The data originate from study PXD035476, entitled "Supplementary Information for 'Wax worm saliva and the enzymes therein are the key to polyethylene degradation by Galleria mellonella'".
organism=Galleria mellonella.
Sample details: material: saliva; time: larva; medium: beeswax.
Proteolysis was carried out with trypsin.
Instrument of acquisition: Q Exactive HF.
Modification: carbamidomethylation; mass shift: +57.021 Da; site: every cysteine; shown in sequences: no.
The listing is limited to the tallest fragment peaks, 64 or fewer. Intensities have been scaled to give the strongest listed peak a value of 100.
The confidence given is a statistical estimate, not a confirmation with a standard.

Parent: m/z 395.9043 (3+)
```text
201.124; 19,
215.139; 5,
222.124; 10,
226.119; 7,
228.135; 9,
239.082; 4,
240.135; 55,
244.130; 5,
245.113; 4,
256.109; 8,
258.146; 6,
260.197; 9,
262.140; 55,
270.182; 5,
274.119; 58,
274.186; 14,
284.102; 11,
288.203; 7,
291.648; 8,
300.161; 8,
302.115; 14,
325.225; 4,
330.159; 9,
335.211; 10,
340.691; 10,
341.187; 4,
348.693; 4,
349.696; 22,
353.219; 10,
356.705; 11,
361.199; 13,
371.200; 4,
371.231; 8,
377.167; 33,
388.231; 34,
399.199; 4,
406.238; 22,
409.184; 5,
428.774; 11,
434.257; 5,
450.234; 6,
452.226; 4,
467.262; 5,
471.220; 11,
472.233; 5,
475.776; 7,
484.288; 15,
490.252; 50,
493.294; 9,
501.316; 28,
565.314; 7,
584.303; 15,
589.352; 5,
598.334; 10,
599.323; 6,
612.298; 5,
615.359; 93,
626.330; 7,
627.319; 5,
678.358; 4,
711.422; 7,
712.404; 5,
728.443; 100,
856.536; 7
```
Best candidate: SIEKINLNVR (prob. 0.99)
Modified residues: none
Bond coverage: 7 of 9
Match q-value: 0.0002
Stretches of unproven order: S1-I2, V9-R10
Matched peaks:
201.124 b(2)
274.186 y(2)
353.219 internal IEK-H2O
371.231 internal IEK
388.231 y(3)
428.774 y(7)^2
484.288 y(4)-NH3
493.294 y(8)^2
501.316 y(4)
598.334 y(5)-NH3
615.359 y(5)
711.422 y(6)-NH3
728.443 y(6)
856.536 y(7)